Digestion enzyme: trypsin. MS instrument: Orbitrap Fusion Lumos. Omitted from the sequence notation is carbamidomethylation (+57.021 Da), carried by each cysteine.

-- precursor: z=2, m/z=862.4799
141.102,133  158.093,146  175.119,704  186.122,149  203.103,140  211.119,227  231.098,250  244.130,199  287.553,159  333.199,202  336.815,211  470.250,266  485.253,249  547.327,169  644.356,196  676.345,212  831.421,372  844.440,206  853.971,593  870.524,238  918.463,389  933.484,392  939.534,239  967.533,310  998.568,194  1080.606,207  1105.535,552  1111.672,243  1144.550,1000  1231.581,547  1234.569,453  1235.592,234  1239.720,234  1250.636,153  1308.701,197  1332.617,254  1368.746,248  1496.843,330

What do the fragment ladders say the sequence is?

With a charge of 2+, the precursor at m/z 862.4799 amounts to 1722.945 Da as a neutral molecule.

y ions in order from the C-terminus, measured from water plus a proton (19.018):
y1 175.119: +156.101 = R
y? 644.356: +469.237 = an unresolved gap
y? 870.524: +226.168 = possibly L/I + L/I
y? 998.568: +128.044 = Q
y? 1111.672: +113.104 = L/I
y? 1239.720: +128.048 = Q
y? 1368.746: +129.026 = E
Remaining mass between the last y ion and MH+: 355.21 = an unresolved gap

The b series is read from the N-terminus and starts from a proton (1.007):
b? 485.253: +484.246 = an unresolved gap
b? 967.533: +482.280 = an unresolved gap
b? 1080.606: +113.073 = L/I
b? 1308.701: +228.095 = a gap, perhaps D + L/I, or E + V, or M + P, or N + N
Mass difference, last b ion to MH+ minus H2O: 397.24 = an unresolved gap

Joining the ladders at b 967.533 and y 870.524: 113.10 = L/I
Joining the ladders at b 1308.701 and y 175.119: 241.14 = a gap, perhaps L/I + Q

So far the sequence reads <gap 355.21>EQLQLL<gap 228.095><gap 241.14>R, with masses in place of the unread parts. Leu and Ile weigh the same, so both are written L.

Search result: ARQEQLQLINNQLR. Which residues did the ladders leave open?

355.21: ARQ, 355.197 by calculation
228.095: NN, 228.086 by calculation
241.14: QL, 241.143 by calculation
Its calculated mass is 1722.949 Da, and the precursor gives 1722.945.

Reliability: 99%
What each peak is: 158.09 -> y1-NH3, 175.12 -> y1, 211.12 -> b2-NH3, 485.25 -> b4, 644.36 -> y5, 853.97 -> p-NH3²⁺, 870.52 -> y7, 939.53 -> a8, 967.53 -> b8, 998.57 -> y8, 1080.61 -> b9, 1111.67 -> y9, 1239.72 -> y10, 1308.70 -> b11, 1368.75 -> y11, 1496.84 -> y12
Further peaks fit a co-eluting peptide: TGFSTSPESPYTHWK/2 at m/z 862.90, with 470.25 -> y3, 831.42 -> y6, 1144.55 -> y9, 1231.58 -> y10, 1332.62 -> y11